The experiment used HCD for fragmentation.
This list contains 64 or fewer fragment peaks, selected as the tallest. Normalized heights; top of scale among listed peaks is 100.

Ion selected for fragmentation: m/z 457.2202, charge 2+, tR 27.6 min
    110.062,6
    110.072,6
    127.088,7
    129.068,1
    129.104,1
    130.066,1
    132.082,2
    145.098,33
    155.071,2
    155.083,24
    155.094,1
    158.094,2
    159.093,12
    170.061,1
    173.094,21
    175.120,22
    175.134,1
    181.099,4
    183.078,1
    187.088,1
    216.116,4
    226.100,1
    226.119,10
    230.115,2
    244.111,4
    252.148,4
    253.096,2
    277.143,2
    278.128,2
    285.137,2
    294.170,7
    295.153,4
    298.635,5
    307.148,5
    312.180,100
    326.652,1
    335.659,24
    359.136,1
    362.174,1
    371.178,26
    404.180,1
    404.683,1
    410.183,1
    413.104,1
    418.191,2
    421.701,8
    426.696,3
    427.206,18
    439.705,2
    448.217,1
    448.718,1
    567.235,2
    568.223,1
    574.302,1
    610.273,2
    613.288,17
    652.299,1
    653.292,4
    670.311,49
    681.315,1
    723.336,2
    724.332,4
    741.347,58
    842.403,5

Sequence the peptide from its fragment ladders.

The precursor is at m/z 457.2202, its charge is 2+, and its neutral mass is 912.426 Da.

The y-ion series, read from the C-terminus, with a start of 19.018 (water plus a proton):
y1 175.120: +156.102 = R
y2 312.180: +137.060 = H
y3 427.206: +115.026 = D
y4 613.288: +186.082 = W
y5 670.311: +57.023 = G
y6 741.347: +71.036 = A
y7 842.403: +101.056 = T
Mass difference, last y ion to MH+: 71.03 = A

Peptide matched to the spectrum: ATAGWDHR, computed mass 912.420 Da.

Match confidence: 99%
What each peak is: y1 (175.120) | y2 (312.180) | y3 (427.206) | y4 (613.288) | y4++ (307.148) | y5 (670.311) | y5++ (335.659) | y6 (741.347) | y6++ (371.178) | y7 (842.403) | y7++ (421.701) | b2 (173.094) | y1-NH3 (158.094) | y2-H2O (294.170) | y2-NH3 (295.153) | y3-NH3 (410.183) | y4-NH3++ (298.635) | y5-H2O (652.299) | y5-H2O++ (326.652) | y6-H2O (723.336) | y6-H2O++ (362.174) | b2-H2O (155.083) | b3-H2O (226.119) | a2 (145.098) | prec-H2O++ (448.217) | int(AG) (129.068) | int(GW-CO) (216.116) | int(TAG) (230.115) | int(GW) (244.111) | int(DH) (253.096) | int(GWD) (359.136) | H immonium (110.072) | W immonium (159.093)